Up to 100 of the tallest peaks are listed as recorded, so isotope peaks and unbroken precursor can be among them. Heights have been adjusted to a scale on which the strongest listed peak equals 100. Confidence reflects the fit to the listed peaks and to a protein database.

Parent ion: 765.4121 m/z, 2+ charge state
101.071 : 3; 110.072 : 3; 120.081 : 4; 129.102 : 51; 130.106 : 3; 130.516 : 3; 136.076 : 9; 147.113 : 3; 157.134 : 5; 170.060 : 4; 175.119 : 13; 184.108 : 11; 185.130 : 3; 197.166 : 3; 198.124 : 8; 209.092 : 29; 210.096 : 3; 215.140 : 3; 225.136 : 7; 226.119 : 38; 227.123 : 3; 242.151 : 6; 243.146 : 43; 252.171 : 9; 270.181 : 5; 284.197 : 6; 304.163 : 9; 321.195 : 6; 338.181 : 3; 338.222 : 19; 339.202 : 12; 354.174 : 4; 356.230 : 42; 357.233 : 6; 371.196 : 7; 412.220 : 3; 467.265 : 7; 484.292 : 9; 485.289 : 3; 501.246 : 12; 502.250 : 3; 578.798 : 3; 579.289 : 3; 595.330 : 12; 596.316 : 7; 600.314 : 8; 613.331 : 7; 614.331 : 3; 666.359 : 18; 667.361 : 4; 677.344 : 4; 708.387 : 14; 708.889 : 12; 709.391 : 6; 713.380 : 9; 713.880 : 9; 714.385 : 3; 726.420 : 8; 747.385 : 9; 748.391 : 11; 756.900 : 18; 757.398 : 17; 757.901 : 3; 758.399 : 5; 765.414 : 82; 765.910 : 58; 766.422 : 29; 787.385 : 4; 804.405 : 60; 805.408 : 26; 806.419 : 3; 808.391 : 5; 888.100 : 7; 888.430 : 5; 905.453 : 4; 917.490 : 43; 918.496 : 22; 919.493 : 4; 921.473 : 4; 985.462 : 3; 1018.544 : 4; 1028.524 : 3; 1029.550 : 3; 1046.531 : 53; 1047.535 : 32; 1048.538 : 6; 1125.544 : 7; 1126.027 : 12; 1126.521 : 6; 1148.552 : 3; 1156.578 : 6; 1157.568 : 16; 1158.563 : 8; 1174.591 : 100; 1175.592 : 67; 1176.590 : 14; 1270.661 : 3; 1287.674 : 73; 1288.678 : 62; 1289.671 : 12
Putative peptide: NKLQEIGFVYYR 99%
Chemical formula: C72H108N18O19; Monoisotopic mass: 1528.8038 Da; Share of listed intensity explained: 76%; Cleavages seen: 11 of 11; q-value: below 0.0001; From protein: UDP-glucose 6-dehydrogenase (Celly_1354, F0RHE0); Protein positions: 449-460; Species: Cellulophaga lytica
Identified fragments: 175.12: y1; 338.18: y2; 501.25: y3; 600.31: y4; 747.39: y5; 804.41: y6; 917.49: y7; 1046.53: y8; 1174.59: y9; 1287.67: y10; 708.39: y11++; 243.15: b2; 356.23: b3; 484.29: b4; 613.33: b5; 726.42: b6; 787.39: y6-NH3; 1028.52: y8-H2O; 1156.58: y9-H2O; 1157.57: y9-NH3; 578.80: y9-H2O++; 579.29: y9-NH3++; 225.14: b2-H2O; 226.12: b2-NH3; 338.22: b3-H2O; 339.20: b3-NH3; 467.27: b4-NH3; 756.90: parent-NH3++; 765.41: parent++; 242.15: internal-LQ; 371.20: internal-LQE; 101.07: immonium Q; 120.08: immonium F; 136.08: immonium Y; 227.12: b2-NH3 M+1; 357.23: b3 M+1; 502.25: y3 M+1; 614.33: b5 M+1; 708.89: y11++ M+1; 709.39: y11++ M+2; 757.40: parent-NH3++ M+1; 757.90: parent-NH3++ M+2; 758.40: parent-NH3++ M+3; 765.91: parent++ M+1; 805.41: y6 M+1; 918.50: y7 M+1; 919.49: y7 M+2; 1047.54: y8 M+1; 1048.54: y8 M+2; 1158.56: y9-NH3 M+1; 1175.59: y9 M+1; 1176.59: y9 M+2; 1288.68: y10 M+1; 1289.67: y10 M+2

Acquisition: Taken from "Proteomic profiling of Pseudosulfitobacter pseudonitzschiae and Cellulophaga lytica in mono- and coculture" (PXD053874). The study's record names Cellulophaga lytica and Pseudosulfitobacter pseudonitzschiae. Experimental condition: material: cells from agar colonies; medium: RMAR agar (1.2% agar). Protein digestion was performed with trypsin. Instrument: Orbitrap Exploris 480 (fragmentation by HCD).